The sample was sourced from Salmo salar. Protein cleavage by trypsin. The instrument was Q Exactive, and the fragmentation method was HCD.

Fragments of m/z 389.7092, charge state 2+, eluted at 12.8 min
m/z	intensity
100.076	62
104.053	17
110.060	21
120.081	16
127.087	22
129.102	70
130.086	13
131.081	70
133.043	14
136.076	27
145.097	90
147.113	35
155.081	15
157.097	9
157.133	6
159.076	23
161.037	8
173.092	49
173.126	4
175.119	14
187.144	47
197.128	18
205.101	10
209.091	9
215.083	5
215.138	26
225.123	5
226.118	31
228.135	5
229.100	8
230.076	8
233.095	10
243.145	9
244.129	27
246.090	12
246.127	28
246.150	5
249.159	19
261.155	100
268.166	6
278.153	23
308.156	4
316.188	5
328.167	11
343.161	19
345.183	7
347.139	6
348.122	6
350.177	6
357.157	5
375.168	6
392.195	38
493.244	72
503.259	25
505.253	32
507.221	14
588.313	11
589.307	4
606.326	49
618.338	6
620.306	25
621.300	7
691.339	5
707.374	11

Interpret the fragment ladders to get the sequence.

The neutral mass of the precursor (m/z 389.7092, 2+) is 777.404 Da.

The y series is read from the C-terminus and starts from water plus a proton (19.018):
y1 147.113: +128.095 = K
y2 261.155: +114.042 = N
y3 392.195: +131.040 = M
y4 493.244: +101.049 = T
y5 606.326: +113.082 = L/I
y6 707.374: +101.048 = T
From the last y ion up to MH+: 71.04 = A

Sequence matched: ATLTMNK (theoretical mass 777.405 Da). Note that the steps do not separate L from I.

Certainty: near certain
Ion assignments: 104.053 imm M, 129.102 y1-H2O, 130.086 y1-NH3, 145.097 a2, 147.113 y1, 155.081 b2-H2O, 173.092 b2, 187.144 int TL-CO, 197.128 int TL-H2O, 205.101 int TM-CO, 215.083 int TM-H2O, 215.138 int TL, 233.095 int TM, 243.145 y2-H2O, 244.129 y2-NH3, 246.090 int MN, 261.155 y2, 268.166 b3-H2O, 316.188 int TLT, 345.183 y6-H2O^2+, 347.139 int TMN, 375.168 y3-NH3, 392.195 y3, 493.244 y4, 588.313 y5-H2O, 606.326 y5, 707.374 y6